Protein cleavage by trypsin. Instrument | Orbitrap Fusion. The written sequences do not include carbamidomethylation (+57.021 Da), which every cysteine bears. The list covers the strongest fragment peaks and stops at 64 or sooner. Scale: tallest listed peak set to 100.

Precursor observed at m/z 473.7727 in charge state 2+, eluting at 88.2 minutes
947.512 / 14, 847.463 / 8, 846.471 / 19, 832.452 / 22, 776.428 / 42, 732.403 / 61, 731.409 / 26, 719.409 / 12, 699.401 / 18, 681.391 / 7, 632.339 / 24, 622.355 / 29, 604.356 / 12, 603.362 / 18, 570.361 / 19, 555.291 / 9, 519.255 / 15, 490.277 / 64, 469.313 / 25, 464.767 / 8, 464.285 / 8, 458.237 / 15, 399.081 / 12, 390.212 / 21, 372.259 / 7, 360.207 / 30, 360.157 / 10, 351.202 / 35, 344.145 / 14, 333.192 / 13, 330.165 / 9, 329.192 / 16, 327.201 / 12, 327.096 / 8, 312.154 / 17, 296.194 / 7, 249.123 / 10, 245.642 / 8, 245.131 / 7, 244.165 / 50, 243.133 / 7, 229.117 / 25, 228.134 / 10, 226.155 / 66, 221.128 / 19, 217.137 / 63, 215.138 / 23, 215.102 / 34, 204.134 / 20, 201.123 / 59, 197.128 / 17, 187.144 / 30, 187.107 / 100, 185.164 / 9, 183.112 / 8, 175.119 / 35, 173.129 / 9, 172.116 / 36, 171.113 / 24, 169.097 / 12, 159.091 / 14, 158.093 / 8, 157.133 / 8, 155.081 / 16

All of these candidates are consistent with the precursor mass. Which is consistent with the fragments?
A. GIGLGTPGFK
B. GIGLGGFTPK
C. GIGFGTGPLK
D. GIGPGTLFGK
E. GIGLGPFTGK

GIGPGTLFGK (D). Series b and y, matched ions: 6 for A, 6 for B, 5 for C, 9 for D and 6 for E.

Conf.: high, 99%
Peak assignments: 171.113 [b2], 187.107 [y2-NH3], 204.134 [y2], 228.134 [b3], 333.192 [y3-H2O], 351.202 [y3], 360.207 [y7 2+], 464.285 [y4], 464.767 [precursor-H2O 2+], 622.355 [y6], 719.409 [y7], 776.428 [y8]
Probably mixed in: DVELPAFR, 2+, precursor 473.75. Ions: 175.119 [y1], 215.102 [b2], 344.145 [b3], 490.277 [y4], 603.362 [y5], 732.403 [y6]